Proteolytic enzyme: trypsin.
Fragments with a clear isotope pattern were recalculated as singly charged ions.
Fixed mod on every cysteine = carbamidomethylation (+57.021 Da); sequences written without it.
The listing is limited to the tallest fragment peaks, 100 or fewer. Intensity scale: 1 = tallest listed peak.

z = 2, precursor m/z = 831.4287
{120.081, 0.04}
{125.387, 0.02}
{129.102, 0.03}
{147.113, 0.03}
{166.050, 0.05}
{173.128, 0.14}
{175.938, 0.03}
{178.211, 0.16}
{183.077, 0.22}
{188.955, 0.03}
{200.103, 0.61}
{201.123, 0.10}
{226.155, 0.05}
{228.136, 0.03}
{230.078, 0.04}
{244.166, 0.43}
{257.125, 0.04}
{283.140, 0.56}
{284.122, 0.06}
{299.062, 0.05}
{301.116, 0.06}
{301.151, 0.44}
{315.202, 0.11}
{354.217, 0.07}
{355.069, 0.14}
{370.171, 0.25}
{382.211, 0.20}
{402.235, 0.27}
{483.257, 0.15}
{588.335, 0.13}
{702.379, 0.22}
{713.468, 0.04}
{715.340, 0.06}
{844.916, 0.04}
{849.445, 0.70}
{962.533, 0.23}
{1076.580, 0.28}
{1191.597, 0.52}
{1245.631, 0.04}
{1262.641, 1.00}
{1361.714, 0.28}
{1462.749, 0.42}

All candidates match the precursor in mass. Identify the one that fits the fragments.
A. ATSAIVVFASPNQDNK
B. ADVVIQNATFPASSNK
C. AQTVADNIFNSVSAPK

C fits best. Matched ions (b and y): 2 for A, 1 for B and 15 for C.

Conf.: 99%
Fragment matches:
| m/z | ion |
|---|---|
| 147.113 | y1 |
| 244.166 | y2 |
| 315.202 | y3 |
| 402.235 | y4 |
| 588.335 | y6 |
| 702.379 | y7 |
| 849.445 | y8 |
| 962.533 | y9 |
| 1076.580 | y10 |
| 1191.597 | y11 |
| 1262.641 | y12 |
| 1361.714 | y13 |
| 1462.749 | y14 |
| 200.103 | b2 |
| 301.151 | b3 |
| 129.102 | y1-H2O |
| 226.155 | y2-H2O |
| 183.077 | b2-NH3 |
| 283.140 | b3-H2O |
| 284.122 | b3-NH3 |
| 382.211 | b4-H2O |
| 173.128 | int TV-CO |
| 201.123 | int TV |
| 228.136 | int NI |
| 230.078 | int DN |
| 301.116 | int ADN |
| 120.081 | imm. F |